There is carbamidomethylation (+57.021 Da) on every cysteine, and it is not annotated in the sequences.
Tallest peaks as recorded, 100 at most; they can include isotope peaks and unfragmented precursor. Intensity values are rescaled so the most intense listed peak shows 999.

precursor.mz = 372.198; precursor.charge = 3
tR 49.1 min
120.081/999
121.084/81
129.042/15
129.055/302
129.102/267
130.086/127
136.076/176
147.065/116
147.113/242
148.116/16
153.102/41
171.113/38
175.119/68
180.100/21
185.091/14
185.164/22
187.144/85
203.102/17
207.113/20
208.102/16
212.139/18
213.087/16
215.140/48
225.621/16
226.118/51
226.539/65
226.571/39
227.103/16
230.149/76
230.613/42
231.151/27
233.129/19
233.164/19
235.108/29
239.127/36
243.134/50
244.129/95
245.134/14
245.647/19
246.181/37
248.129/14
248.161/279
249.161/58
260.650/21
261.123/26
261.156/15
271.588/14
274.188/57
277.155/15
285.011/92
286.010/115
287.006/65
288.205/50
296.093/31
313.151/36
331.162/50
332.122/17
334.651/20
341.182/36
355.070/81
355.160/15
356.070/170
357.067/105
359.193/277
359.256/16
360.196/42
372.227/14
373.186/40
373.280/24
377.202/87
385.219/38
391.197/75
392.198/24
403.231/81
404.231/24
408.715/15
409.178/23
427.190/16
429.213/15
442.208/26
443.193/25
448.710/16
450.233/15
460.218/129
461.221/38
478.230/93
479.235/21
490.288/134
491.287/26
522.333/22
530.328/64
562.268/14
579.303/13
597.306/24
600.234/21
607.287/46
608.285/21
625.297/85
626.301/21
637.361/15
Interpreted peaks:
147.113	y1
248.161	y2
377.202	y3
490.288	y4
245.647	y4++
637.361	y5
244.129	b2
391.197	b3
478.230	b4
625.297	b5
313.151	b5++
129.102	y1-H2O
130.086	y1-NH3
230.149	y2-H2O
359.193	y3-H2O
180.100	y3-H2O++
226.118	b2-H2O
227.103	b2-NH3
460.218	b4-H2O
230.613	b4-H2O++
607.287	b5-H2O
450.233	a4
597.306	a5
207.113	int(FS-CO)
215.140	int(LE-CO)
235.108	int(FS)
243.134	int(LE)
120.081	imm(F)
121.084	imm(F) 13C
148.116	y1 13C
231.151	y2-H2O 13C
245.134	b2 13C
249.161	y2 13C
360.196	y3-H2O 13C
392.198	b3 13C
461.221	b4-H2O 13C
479.235	b4 13C
491.287	y4 13C
608.285	b5-H2O 13C
626.301	b5 13C
Match: KDFSFLETK, probability 0.99
Modified residues: none; Formula: C52H79N11O16; Calculated mass: 1113.5706 Da; Share of listed intensity explained: 58%; Bond coverage: 7 of 8; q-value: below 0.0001; Protein match: Redox-sensing transcriptional repressor Rex (rex, H9UBT4); Protein positions: 56-64; Order taken from the database: K1-D2

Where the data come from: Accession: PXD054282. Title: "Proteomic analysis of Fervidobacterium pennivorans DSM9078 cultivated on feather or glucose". Sample organism: Fervidobacterium pennivorans DSM 9078. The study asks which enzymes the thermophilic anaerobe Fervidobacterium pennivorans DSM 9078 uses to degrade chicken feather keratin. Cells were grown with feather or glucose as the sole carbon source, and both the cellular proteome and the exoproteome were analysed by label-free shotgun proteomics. Recorded for this sample: strain: DSM 9078; genome: CP003260. Protease: trypsin. The peptides were measured on Orbitrap Exploris 480.